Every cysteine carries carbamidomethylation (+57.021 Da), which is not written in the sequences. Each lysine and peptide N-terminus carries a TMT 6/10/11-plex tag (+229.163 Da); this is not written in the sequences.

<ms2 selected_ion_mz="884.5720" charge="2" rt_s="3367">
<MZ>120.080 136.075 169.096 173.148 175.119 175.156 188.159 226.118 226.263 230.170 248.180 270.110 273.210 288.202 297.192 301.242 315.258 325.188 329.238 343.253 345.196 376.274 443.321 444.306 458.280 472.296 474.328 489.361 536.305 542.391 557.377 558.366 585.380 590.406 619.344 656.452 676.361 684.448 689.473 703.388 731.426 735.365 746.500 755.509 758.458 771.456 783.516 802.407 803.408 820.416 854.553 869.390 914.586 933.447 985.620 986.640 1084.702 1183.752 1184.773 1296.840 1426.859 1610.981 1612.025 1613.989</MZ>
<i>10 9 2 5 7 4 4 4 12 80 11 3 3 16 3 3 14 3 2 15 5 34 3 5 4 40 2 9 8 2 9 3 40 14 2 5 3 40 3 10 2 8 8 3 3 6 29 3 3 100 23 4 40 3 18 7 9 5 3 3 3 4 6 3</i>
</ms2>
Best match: IELVVAPAGVTLK 99%
Modifications: only the fixed ones
Molecular formula: C77[13C]8H148N16[15N]2O21
Precursor error: +1.1 ppm
Bond coverage: 11 of 12
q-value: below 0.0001
Organism: Homo sapiens
Order not shown by the fragments: P7-A8
Assigned peaks:
230.170 tag ion
914.586 y7
472.296 b2
684.448 b4
585.380 b3
376.274 y1
783.516 b5
854.553 b6
985.620 y8
343.253 b1
590.406 y3
315.258 a1
489.361 y2
746.500 y5
444.306 a2
1183.752 y10
656.452 a4
226.118 internal PAG
689.473 y4
1296.840 y11
325.188 internal PAGV
169.096 internal AP

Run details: This sample is of Homo sapiens origin. The protease used was trypsin. For these measurements the instrument was Orbitrap Fusion and fragmentation was done by HCD.